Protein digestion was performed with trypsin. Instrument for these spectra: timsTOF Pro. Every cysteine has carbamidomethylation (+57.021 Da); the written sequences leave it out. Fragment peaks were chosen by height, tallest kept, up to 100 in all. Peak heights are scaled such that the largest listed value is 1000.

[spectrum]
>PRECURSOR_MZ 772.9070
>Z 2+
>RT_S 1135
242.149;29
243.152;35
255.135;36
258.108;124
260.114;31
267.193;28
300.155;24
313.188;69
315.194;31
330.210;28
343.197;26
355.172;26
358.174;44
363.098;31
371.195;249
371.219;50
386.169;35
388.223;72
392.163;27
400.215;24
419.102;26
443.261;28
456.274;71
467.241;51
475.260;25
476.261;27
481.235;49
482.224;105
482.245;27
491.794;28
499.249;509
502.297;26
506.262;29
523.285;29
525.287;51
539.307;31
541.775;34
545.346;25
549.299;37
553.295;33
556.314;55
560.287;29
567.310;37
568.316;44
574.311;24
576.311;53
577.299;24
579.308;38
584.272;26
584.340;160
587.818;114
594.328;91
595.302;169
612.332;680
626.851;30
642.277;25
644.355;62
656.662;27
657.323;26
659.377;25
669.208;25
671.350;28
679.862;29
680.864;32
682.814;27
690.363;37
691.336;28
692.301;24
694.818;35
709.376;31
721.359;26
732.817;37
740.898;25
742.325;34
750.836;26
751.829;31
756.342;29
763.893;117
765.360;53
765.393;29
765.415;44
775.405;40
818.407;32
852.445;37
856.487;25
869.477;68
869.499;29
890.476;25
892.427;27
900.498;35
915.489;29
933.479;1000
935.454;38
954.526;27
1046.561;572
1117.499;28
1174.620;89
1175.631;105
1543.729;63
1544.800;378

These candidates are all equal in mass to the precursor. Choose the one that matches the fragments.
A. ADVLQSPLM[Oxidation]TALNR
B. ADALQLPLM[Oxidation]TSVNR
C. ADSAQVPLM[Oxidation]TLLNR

ADALQLPLM[Oxidation]TSVNR, option B. Ion matches (b and y): 1 for A, 14 for B and 0 for C.

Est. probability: 0.99
Matched peaks: 242.149 internal LQ, 258.108 b3, 300.155 internal DAL, 313.188 internal ALQ, 343.197 a4, 371.195 b4, 388.223 y3, 467.241 y8^2+, 475.260 y4, 481.235 b5-H2O, 482.224 b5-NH3, 499.249 b5, 576.311 y5, 579.308 y10-NH3^2+, 584.340 a6, 587.818 y10^2+, 594.328 b6-H2O, 595.302 b6-NH3, 612.332 b6, 644.355 y11^2+, 709.376 b7, 763.893 p-H2O^2+, 818.407 y7-H2O, 869.477 y8-CH4SO, 933.479 y8, 1046.561 y9, 1174.620 y10, 1175.631 y10 iso1, 1544.800 p